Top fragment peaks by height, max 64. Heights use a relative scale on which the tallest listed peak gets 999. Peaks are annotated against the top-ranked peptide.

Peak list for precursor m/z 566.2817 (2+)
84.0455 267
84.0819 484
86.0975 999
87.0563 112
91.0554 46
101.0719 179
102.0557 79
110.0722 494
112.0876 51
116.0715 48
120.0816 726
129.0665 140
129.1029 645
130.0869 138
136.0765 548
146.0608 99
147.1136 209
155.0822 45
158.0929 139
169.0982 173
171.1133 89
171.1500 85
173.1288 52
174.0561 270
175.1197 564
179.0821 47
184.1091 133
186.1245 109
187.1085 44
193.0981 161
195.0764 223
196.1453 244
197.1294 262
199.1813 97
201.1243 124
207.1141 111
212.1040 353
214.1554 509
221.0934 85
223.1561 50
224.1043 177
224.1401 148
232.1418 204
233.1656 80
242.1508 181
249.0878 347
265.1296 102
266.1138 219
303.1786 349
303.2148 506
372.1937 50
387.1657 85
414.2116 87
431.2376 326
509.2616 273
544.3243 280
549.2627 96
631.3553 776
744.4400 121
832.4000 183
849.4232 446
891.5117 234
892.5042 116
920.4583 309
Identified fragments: 86.10 [imm(L/I)] | 631.36 [y6] | 175.12 [y1] | 214.16 [internal-LQ-28] | 849.42 [y7] | 212.10 [b2] | 303.18 [y3] | 431.24 [y4] | 920.46 [y8] | 544.32 [y5] | 509.26 [y9(2+)] | 84.05 [imm(Q-17)] | 195.08 [b2-17] | 266.11 [b3-17] | 232.14 [y2] | 832.40 [y7-17] | 242.15 [internal-LQ] | 101.07 [imm(Q)] | 169.10 [internal-PA] | 129.07 [internal-AG] | 158.09 [y1-17] | 184.11 [a2] | 201.12 [internal-SL] | 87.06 [a1] | 265.13 [b3-18] | 414.21 [y4-17] | 387.17 [internal-PAW(+31.99)] | 173.13 [internal-SL-28] | 112.09 [imm(R-17)]
Sequence: NPAW(+31.99)SLQAGR
Conf.: 90%
Modified residues: dioxidation on W4
Elemental formula: C48H74N16O16
Theoretical neutral mass: 1130.5469 Da
Mass error: +1.7 ppm
Share of listed intensity explained: 53%
Bond coverage: 9 of 9
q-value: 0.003
Measured neutral mass: 1130.549 Da
Order taken from the database: none

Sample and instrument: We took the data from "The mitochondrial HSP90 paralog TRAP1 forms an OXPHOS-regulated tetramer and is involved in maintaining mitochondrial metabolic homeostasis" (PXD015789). The sample is from Homo sapiens. Conditions of this sample: strain: HEK293T; material: mitochondrial lysate pull-down; treatment: bait: TRAP1 E115A/R402A (low ATPase). For digestion, trypsin was used. MS instrument: Q Exactive | fragmentation: HCD.